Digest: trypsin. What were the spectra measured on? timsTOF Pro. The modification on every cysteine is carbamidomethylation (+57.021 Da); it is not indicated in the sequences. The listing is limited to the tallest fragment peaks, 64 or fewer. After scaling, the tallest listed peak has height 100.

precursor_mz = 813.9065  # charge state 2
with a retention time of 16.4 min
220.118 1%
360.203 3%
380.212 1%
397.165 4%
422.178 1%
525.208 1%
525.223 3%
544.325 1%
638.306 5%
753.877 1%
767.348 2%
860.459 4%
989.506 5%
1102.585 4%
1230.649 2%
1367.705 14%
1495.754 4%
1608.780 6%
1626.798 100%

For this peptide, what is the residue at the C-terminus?
That is arginine (R).

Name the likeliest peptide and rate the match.
MQHQIESTQAIGQR
Assignment confidence: 99%
Lower-ranked matches: nothing close

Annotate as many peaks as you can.
360.203: y3
397.165: b3
525.223: b4
544.325: y5
638.306: b5
767.348: b6
860.459: y8
989.506: y9
1102.585: y10
1230.649: y11
1367.705: y12
1495.754: y13
1626.798: precursor

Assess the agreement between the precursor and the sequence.
The calculated m/z is 813.9045, so the error is +2.5 ppm.

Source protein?
Intermediate filament-like cell shape determinant creS (creS, A0A0H3CD98), residues 28 to 41.

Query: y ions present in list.
y3, y5, y8, y9, y10, y11, y12 and y13.

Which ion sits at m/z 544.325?
The annotation at m/z 544.325 is y5, which stands for the last 5 residues (AIGQR), charge 1+.